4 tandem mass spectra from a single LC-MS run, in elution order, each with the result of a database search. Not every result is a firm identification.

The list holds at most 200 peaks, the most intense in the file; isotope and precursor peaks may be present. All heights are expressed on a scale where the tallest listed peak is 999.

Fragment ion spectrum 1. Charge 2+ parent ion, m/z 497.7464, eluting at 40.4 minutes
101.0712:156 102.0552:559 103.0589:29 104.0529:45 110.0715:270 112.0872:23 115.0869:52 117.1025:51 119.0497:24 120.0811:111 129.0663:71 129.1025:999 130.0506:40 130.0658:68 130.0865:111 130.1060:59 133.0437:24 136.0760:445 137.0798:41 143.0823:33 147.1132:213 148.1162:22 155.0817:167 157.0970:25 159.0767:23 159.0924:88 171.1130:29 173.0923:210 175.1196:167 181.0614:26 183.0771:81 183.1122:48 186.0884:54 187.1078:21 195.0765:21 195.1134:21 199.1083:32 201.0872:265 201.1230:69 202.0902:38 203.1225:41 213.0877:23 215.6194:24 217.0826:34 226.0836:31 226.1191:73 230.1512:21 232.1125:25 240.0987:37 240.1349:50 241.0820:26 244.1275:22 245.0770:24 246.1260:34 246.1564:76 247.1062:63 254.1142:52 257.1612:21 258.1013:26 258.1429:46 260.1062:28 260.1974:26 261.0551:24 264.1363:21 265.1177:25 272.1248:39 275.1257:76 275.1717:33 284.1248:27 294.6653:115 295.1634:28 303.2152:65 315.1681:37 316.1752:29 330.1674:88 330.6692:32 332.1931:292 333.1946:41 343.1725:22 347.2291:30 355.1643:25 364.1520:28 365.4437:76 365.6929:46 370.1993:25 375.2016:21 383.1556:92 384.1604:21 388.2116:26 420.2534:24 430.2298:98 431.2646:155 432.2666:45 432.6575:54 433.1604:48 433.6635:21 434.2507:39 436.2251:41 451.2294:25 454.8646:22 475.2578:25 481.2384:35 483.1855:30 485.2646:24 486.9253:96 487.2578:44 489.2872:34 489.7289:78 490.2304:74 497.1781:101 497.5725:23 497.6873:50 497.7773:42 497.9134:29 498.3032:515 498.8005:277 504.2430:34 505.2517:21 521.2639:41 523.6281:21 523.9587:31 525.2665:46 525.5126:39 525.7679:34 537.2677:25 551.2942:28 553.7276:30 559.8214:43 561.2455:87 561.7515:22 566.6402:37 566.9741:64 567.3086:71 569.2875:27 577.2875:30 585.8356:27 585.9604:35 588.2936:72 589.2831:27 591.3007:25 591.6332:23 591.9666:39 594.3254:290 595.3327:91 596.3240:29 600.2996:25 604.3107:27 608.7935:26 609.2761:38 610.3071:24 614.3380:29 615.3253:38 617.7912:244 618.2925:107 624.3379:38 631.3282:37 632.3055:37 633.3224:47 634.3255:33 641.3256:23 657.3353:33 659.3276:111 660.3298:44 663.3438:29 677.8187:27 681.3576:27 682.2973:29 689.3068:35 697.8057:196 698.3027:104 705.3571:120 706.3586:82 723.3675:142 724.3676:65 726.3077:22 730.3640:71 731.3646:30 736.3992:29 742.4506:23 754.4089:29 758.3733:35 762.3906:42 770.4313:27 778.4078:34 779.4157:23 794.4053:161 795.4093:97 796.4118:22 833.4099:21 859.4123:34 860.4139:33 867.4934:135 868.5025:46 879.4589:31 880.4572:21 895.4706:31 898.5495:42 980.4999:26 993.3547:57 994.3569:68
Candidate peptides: {"EAAEYVGQK": "99%"}
Molecular formula: C43H67N11O16; Monoisotopic mass: 993.4767 Da; Precursor mass error: +1.5 ppm; Bonds covered: 7 of 8
Ion assignments: imm Q = 101.07, a1+ = 102.06, a1+ M+1 = 103.06, y1-H2O+ = 129.10, y1-NH3+ = 130.09, imm Y = 136.08, imm Y M+1 = 137.08, y1+ = 147.11, y1+ M+1 = 148.12, a2+ = 173.09, b2-H2O+ = 183.08, b2+ = 201.09, b2+ M+1 = 202.09, a3+ = 244.13, b3-H2O+ = 254.11, y2-H2O+ = 257.16, y2-NH3+ = 258.14, b3+ = 272.12, y2+ = 275.17, y3-NH3+ = 315.17, y3+ = 332.19, y3+ M+1 = 333.19, internal-AEY = 364.15, b4-H2O+ = 383.16, b4-H2O+ M+1 = 384.16, y4+ = 431.26, y4+ M+1 = 432.27, y5+ = 594.33, y5+ M+1 = 595.33, y6-H2O+ = 705.36, y6-H2O+ M+1 = 706.36, y6+ = 723.37, y6+ M+1 = 724.37, y7+ = 794.41, y7+ M+1 = 795.41, y7+ M+2 = 796.41

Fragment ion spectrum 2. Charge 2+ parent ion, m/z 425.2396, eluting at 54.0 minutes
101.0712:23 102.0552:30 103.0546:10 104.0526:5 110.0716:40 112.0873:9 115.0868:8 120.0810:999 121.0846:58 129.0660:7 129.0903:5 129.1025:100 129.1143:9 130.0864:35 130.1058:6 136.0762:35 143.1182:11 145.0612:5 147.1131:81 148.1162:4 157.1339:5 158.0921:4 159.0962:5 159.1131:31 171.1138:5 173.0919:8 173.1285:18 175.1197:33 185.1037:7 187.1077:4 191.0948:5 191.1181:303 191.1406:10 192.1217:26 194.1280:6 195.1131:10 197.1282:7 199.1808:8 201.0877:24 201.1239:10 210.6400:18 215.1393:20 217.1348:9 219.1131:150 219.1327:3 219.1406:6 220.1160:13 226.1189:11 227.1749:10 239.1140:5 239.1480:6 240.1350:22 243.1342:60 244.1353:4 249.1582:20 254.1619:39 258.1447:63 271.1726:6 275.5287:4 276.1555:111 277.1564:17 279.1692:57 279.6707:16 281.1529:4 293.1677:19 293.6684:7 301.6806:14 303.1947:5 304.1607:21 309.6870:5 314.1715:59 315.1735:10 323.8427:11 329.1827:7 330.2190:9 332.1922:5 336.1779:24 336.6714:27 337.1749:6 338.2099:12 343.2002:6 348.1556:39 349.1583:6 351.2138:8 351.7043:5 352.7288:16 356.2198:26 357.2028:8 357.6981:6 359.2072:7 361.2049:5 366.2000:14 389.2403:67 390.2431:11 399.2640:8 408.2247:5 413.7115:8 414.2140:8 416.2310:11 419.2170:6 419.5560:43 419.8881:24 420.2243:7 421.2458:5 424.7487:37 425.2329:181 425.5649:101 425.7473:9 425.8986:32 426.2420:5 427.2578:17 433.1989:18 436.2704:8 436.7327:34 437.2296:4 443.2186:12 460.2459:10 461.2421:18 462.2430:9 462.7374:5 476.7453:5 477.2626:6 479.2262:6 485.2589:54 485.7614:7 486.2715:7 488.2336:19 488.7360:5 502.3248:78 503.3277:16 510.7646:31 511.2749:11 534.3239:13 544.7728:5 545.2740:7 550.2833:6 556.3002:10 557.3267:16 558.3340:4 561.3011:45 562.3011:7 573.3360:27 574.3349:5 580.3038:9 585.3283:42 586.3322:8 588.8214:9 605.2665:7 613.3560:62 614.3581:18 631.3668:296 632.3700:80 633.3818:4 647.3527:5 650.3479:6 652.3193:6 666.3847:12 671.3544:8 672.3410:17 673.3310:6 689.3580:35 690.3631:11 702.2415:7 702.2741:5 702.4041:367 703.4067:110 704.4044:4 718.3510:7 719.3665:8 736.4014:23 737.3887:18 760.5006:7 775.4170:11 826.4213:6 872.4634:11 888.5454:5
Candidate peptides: {"FAEILEK": "98%"}
Molecular formula: C40H64N8O12; Monoisotopic mass: 848.4644 Da; Precursor mass error: +0.3 ppm; Bonds covered: 6 of 6
Ion assignments: imm E = 102.06, imm F = 120.08, imm F M+1 = 121.08, y1-H2O+ = 129.10, y1-NH3+ = 130.09, y1-H2O+ M+1 = 130.11, y1+ = 147.11, y1+ M+1 = 148.12, internal-AE-CO = 173.09, a2+ = 191.12, a2+ M+1 = 192.12, internal-IL-CO = 199.18, internal-AE = 201.09, internal-EI-CO = 215.14, b2+ = 219.11, b2+ M+1 = 220.12, internal-IL = 227.17, internal-EI = 243.13, internal-EI M+1 = 244.14, y2-H2O+ = 258.14, y2+ = 276.16, y2+ M+1 = 277.16, internal-AEI = 314.17, internal-AEI M+1 = 315.17, internal-EIL-H2O = 338.21, b3+ = 348.16, b3+ M+1 = 349.16, y6++ = 351.70, internal-EIL = 356.22, y3+ = 389.24, y3+ M+1 = 390.24, prec-H2O++ = 416.23, internal-AEIL = 427.26, b4+ = 461.24, b4+ M+1 = 462.24, internal-EILE = 485.26, y4+ = 502.32, y4+ M+1 = 503.33, y5-H2O+ = 613.36, y5-H2O+ M+1 = 614.36, y5+ = 631.37, y5+ M+1 = 632.37, y6+ = 702.40, y6+ M+1 = 703.41, y6+ M+2 = 704.40

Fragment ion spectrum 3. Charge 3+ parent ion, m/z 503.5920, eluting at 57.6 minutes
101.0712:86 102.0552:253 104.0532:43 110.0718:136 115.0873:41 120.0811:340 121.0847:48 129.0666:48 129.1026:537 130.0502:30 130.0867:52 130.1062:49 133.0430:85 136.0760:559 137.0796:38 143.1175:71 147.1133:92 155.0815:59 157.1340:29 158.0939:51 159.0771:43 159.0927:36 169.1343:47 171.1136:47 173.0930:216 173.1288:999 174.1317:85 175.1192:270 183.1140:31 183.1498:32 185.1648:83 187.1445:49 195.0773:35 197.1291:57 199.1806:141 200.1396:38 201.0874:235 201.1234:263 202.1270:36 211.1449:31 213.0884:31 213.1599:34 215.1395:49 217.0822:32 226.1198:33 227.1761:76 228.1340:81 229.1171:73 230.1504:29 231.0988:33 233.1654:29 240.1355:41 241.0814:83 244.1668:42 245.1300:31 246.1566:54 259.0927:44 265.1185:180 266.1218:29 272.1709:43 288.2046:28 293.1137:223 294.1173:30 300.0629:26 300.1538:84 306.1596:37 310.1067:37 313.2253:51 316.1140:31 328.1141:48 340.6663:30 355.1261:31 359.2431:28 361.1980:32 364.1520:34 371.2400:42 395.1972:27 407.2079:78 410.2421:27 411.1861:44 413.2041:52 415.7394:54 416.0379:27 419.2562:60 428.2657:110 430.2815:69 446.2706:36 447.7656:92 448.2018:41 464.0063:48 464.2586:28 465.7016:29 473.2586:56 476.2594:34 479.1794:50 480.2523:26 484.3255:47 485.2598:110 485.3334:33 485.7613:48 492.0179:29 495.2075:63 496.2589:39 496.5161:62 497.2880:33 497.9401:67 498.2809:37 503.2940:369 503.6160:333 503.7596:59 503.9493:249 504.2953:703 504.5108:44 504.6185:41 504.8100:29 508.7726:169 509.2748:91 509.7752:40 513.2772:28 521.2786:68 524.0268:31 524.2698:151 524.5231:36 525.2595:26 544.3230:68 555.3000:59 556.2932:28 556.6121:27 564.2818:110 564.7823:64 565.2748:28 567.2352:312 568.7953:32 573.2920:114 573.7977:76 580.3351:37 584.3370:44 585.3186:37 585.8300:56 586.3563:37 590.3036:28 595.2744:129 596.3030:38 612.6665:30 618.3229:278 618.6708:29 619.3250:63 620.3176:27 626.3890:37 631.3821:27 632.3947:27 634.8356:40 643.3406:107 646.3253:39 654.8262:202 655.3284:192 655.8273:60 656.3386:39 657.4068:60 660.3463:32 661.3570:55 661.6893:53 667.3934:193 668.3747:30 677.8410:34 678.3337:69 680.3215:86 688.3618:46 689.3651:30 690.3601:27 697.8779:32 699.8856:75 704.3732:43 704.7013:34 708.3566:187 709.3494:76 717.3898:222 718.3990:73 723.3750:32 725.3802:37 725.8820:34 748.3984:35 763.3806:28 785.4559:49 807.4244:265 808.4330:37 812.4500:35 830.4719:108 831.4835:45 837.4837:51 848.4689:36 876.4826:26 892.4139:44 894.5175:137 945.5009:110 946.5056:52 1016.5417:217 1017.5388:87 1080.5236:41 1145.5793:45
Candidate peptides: {"TVYEWELLNDVK": "98%"}
Molecular formula: C70H105N15O22; Monoisotopic mass: 1507.7559 Da; Precursor mass error: -1.1 ppm; Bonds covered: 6 of 11
Ion assignments: imm E = 102.06, y1-H2O+ = 129.10, y1-NH3+ = 130.09, y1-H2O+ M+1 = 130.11, imm Y = 136.08, imm Y M+1 = 137.08, y1+ = 147.11, imm W = 159.09, a2+ = 173.13, a2+ M+1 = 174.13, b2-H2O+ = 183.11, b2+ = 201.12, b2+ M+1 = 202.13, y7++ = 415.74, y8++ = 508.77, y8++ M+1 = 509.27, y8++ M+2 = 509.78, y9-H2O++ = 564.28, y9-H2O++ M+1 = 564.78, y9++ = 573.29, y9++ M+1 = 573.80, y10-NH3++ = 646.33, y10++ = 654.83, y10++ M+1 = 655.33, y10++ M+2 = 655.83, y11++ = 704.37, y7-H2O+ = 812.45, y7+ = 830.47, y8+ = 1016.54, y8+ M+1 = 1017.54, y9+ = 1145.58

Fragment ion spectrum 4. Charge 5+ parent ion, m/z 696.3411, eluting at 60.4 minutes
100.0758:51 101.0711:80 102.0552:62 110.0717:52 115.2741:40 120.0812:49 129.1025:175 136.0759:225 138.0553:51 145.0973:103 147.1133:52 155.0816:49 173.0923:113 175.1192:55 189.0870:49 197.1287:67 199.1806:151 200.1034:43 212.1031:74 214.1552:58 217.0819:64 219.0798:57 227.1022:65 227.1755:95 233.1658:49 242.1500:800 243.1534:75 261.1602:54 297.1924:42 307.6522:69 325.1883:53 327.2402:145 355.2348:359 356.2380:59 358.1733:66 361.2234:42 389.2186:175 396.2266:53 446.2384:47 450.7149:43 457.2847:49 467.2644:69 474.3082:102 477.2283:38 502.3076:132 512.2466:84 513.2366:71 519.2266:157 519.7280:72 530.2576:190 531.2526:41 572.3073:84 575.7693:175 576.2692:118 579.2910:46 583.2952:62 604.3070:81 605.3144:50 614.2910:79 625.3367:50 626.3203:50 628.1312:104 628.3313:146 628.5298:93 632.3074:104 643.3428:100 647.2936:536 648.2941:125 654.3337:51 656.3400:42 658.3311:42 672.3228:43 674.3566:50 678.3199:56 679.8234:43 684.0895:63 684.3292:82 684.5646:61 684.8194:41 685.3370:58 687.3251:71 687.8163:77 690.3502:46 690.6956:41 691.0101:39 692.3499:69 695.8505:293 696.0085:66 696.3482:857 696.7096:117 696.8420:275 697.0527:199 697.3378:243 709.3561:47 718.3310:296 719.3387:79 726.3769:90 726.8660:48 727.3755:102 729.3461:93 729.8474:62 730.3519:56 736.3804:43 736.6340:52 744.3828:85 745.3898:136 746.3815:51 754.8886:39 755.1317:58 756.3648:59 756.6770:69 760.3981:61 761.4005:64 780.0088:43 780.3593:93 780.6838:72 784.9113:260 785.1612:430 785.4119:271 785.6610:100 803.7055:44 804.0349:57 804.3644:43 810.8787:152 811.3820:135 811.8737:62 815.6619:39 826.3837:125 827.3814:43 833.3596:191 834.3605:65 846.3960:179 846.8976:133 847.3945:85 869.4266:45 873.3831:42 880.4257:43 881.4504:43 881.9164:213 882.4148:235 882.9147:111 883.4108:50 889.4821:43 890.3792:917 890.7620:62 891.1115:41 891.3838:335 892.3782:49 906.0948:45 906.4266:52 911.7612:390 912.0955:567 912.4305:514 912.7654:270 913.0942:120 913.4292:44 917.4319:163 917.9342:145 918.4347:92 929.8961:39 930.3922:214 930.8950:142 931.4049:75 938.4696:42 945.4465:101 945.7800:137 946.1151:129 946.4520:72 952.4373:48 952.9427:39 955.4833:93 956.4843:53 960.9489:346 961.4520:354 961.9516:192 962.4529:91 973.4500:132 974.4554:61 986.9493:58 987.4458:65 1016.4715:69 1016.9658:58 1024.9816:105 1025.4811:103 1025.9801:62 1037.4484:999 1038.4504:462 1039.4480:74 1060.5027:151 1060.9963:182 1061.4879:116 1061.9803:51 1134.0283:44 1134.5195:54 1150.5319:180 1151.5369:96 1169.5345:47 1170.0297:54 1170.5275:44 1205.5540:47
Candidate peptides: {"ATGSNVITPGGLAAM[Oxidation]AQSAAAYNADC[Carbamidomethyl]KHDQDKVK with an M+1 precursor": "70%", "ATGSNVITP[Oxidation]GGLAAMAQSAAAYNADC[Carbamidomethyl]KHDQDKVK with an M+1 precursor": "20%"}
These differ only in where the modification sits.
Ion assignments (first sequence): imm Q = 101.07, imm H = 110.07, y1-H2O+ = 129.10, imm Y = 136.08, a2+ = 145.10, y1+ = 147.11, b2-H2O+ = 155.08, b2+ = 173.09, b3-H2O+ = 212.10, internal-GLA = 242.15, internal-GLA M+1 = 243.15, internal-PGGL = 325.19, internal-GSNV = 358.17, internal-PGGLA = 396.23, internal-PGGLAA = 467.26, b6-H2O+ = 512.25, b6-NH3+ = 513.24, b6+ = 530.26, y9++ = 579.29, b7-H2O+ = 625.34, b7-NH3+ = 626.32, b7+ = 643.34, y11++ = 672.32, b8-H2O+ = 726.38, b8-H2O+ M+1 = 727.38, y12++ = 729.35, y12++ M+1 = 729.85, y12++ M+2 = 730.35, b8+ = 744.38, b8+ M+1 = 745.39, y22+++ = 803.71, y22+++ M+1 = 804.03, y22+++ M+2 = 804.36, y13++ = 810.88, y13++ M+1 = 811.38, y14++ = 846.40, y14++ M+1 = 846.90, y14++ M+2 = 847.39, y15++ = 881.92, y15++ M+1 = 882.41, y15++ M+2 = 882.91, y15++ M+3 = 883.41, y26+++ = 911.76, y26+++ M+1 = 912.10, y26+++ M+2 = 912.43, y26+++ M+3 = 912.77, y16++ = 917.43, y16++ M+1 = 917.93, y16++ M+2 = 918.43, y27+++ = 945.45, y27+++ M+1 = 945.78, y27+++ M+2 = 946.12, y27+++ M+3 = 946.45, y17-NH3++ = 952.44, y17-NH3++ M+1 = 952.94, b11+ = 955.48, b11+ M+1 = 956.48, y17++ = 960.95, y17++ M+1 = 961.45, y17++ M+2 = 961.95, y17++ M+3 = 962.45, y18-NH3++ = 1016.47, y18-NH3++ M+1 = 1016.97, y18++ = 1024.98, y18++ M+1 = 1025.48, y18++ M+2 = 1025.98, y19++ = 1060.50, y19++ M+1 = 1061.00, y21++ = 1169.53, y21++ M+1 = 1170.03, y21++ M+2 = 1170.53

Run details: Recorded for this sample: material: tempeh; extract: SDS lysate, S-Trap tryptic peptides. The proteins were cleaved with trypsin. MS2 spectra: HCD, acquired on Orbitrap Exploris 480.